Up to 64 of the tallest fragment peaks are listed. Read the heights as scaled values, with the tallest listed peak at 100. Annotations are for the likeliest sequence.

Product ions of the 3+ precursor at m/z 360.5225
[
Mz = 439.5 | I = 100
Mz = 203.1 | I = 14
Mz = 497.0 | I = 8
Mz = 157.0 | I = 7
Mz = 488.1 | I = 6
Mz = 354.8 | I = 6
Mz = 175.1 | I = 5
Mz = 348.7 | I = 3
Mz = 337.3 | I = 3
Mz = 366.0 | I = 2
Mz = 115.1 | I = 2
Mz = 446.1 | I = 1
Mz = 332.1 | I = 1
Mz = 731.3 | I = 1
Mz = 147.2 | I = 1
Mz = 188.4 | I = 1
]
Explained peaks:
- y7++, 439.5
- b2+, 203.1
- y8++, 497.0
- a2+, 175.1
- y5++, 337.3
- y6++, 366.0
- y1+, 147.2
Best hit: SDFGYHIIK, 99%
Elemental formula: C51H74N12O14
Monoisotopic mass: 1078.5447 Da
Precursor error: +0.9 ppm
Cleavages seen: 5 of 8
Measured neutral mass: 1078.546 Da
Stretches of unproven order: Y5-I8

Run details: Species listed for the study: Bathymodiolus thermophilus and Bathymodiolus azoricus. Digestion of the proteins employed trypsin. Low-resolution MS/MS; allow 0.5 m/z on fragment masses.